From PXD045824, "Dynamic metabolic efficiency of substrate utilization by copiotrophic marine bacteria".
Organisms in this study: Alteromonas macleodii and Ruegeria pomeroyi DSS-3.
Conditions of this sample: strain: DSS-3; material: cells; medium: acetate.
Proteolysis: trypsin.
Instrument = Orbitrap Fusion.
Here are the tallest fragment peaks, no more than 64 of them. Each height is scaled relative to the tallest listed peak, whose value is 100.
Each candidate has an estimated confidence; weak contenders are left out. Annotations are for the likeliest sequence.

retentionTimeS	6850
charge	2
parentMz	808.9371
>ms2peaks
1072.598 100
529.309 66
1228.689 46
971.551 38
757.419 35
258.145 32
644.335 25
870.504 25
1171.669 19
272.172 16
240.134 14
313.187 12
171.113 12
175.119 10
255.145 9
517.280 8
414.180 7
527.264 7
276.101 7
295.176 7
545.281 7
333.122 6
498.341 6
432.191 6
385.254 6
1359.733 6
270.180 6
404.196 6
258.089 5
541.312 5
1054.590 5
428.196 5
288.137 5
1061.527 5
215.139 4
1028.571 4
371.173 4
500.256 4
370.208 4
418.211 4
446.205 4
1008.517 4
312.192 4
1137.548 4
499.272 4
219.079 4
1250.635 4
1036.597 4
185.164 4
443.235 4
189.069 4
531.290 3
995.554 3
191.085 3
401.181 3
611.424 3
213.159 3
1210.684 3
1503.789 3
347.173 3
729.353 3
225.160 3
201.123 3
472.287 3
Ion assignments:
175.119	y_1 +R
272.172	y_2 +P
385.254	y_3 +L
472.287	y_4 +S
529.309	y_5 +G
644.335	y_6 +D
757.419	y_7 +L
870.504	y_8 +L
971.551	y_9 +T
1072.598	y_10 +T
1171.669	y_11 +V
1228.689	y_12 +G
1359.733	y_13 +M
1503.789	y_15 +GS
171.113	b_2 +LG
258.145	b_3 +S
446.205	b_5 +MG
545.281	b_6 +V
255.145	y_2-17
1054.590	y_10-18
1210.684	y_12-18
240.134	b_3-18
371.173	b_4-18
428.196	b_5-18
527.264	b_6-18
729.353	b_8-18
418.211	a_5
517.280	a_6
189.069	internal-MG
191.085	internal-SM-28
201.123	internal-VT
215.139	internal-TL
219.079	internal-SM
258.089	internal-GSM-18
276.101	internal-GSM
288.137	internal-MGV
333.122	internal-GSMG
Call: LGSMGVTTLLDGSLPR (almost certain, 99%)
Share of listed intensity explained: 82%
Backbone bonds with an ion: 15 of 15
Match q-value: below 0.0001
From protein: Metallo-beta-lactamase family protein (SPO0429, Q5LWB3)
Protein positions: 45-60
Order not shown by the fragments: none